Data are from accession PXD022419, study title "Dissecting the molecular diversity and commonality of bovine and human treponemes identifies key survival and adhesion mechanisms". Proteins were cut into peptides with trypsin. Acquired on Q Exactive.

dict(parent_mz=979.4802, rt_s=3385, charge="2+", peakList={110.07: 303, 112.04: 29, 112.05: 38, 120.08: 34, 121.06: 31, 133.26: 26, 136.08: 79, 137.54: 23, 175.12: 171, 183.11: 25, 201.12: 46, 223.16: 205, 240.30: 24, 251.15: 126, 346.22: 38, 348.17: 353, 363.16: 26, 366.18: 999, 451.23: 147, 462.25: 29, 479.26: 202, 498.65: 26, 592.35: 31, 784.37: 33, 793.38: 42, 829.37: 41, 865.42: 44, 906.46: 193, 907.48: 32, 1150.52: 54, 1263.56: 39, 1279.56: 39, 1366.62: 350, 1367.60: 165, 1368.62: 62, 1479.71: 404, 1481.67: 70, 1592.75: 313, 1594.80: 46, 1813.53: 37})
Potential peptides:
1. EVHILSEEDLGGLDFER	confident, 99%
Mods: none
Molecular formula: C85H132N22O31
Calculated monoisotopic mass: 1956.9429 Da
Share of listed intensity explained: 69%
Bond coverage: 10 of 16
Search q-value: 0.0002
Protein: Electron transfer flavoproteinalpha/beta-subunit (TPE_1252, S5ZMC3)
Identified fragments:
mz,ion
120.08,immonium F
175.12,y1
201.12,a2
223.16,internal-HI-CO
251.15,internal-HI
348.17,b3-H2O
366.18,b3
451.23,y3
479.26,b4
592.35,b5
793.38,y7
865.42,y15(2+)
906.46,y8
1150.52,y10
1279.56,y11
1366.62,y12
1479.71,y13